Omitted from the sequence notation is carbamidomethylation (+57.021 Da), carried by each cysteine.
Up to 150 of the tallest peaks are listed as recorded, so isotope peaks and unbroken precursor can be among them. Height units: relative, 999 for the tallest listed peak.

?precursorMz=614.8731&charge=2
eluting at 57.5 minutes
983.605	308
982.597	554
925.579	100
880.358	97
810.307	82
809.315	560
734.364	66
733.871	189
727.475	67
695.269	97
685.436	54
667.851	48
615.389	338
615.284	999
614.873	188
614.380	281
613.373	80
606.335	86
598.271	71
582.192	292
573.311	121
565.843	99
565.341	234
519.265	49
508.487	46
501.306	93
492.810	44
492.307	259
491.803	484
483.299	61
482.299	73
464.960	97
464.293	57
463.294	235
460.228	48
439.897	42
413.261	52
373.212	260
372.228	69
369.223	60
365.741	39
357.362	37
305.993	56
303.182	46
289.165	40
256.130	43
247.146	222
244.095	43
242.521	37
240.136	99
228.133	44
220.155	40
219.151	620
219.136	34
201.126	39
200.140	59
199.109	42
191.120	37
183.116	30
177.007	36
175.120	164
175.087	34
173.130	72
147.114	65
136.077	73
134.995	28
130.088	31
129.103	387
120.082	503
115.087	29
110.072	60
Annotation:
mz,ion
147.114,y1 +K
373.212,y3 +PE
501.306,y4 +K
727.475,y6 +LL
925.579,y8 +PT
463.294,y8^2
982.597,y9 +G
491.803,y9^2
565.341,y10^2 +F
247.146,b2 +VF
129.103,y1-18
130.088,y1-17
483.299,y4-18
219.151,a2
614.873,p^2
199.109,int(PT)
256.130,int(GPT)
120.082,imm(F)
220.155,a2 iso1
492.307,y9^2 iso1
492.810,y9^2 iso2
565.843,y10^2 iso1
983.605,y9 iso1
Peptide: VFGPTLLKPEK
Confidence: 99%
Alternative assignments: none close
Elemental formula: C59H97N13O15; Intensity explained: 49%; Taxon: Homo sapiens; Stretches of unproven order: P4-T5, P9-E10

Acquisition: Taxonomy: Homo sapiens. Fragmentation was carried out by HCD.